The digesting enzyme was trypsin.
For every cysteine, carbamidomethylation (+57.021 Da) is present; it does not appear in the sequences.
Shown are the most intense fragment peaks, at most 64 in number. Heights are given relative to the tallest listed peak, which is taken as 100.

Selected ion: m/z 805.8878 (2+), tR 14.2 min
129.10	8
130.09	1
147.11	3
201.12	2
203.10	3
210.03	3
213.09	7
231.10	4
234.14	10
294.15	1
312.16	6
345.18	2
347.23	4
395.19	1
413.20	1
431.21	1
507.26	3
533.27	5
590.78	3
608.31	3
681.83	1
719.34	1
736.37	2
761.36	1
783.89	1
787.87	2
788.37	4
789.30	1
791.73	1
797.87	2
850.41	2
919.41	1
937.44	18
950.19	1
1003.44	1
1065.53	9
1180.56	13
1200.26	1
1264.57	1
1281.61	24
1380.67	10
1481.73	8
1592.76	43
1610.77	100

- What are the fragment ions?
  y1 = 147.11; y2 = 234.14; y3 = 347.23; y4 = 507.26; y5 = 608.31; y6 = 736.37; y7 = 850.41; y8 = 937.44; y9 = 1065.53; y9²⁺ = 533.27; y10 = 1180.56; y10²⁺ = 590.78; y11 = 1281.61; y12 = 1380.67; y13 = 1481.73; b2 = 231.10; b4 = 431.21; b7 = 761.36; b11 = 1264.57; y1-H2O = 129.10; y1-NH3 = 130.09; y6-NH3 = 719.34; y8-H2O = 919.41; y12-H2O²⁺ = 681.83; b2-H2O = 213.09; b3-H2O = 312.16; b4-H2O = 413.20; a2 = 203.10; parent = 1610.77; int TV = 201.12; int TDK = 345.18

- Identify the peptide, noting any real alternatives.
  ETVTDKSNQTCLSK
Confidence in the match: 0.99

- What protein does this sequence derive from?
  Eukaryotic translation elongation factor 2, putative (ACA1_220140, L8GT20), residues 563 to 576.

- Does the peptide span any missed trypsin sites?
  Yes, 1; the enzyme did not cut after K6.

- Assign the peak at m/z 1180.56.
  The identity of the m/z 1180.56 peak is y10: the last 10 residues (DKSNQTCLSK), charge 1+.

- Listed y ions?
  y1, y2, y3, y4, y5, y6, y7, y8, y9, y10, y11, y12 and y13.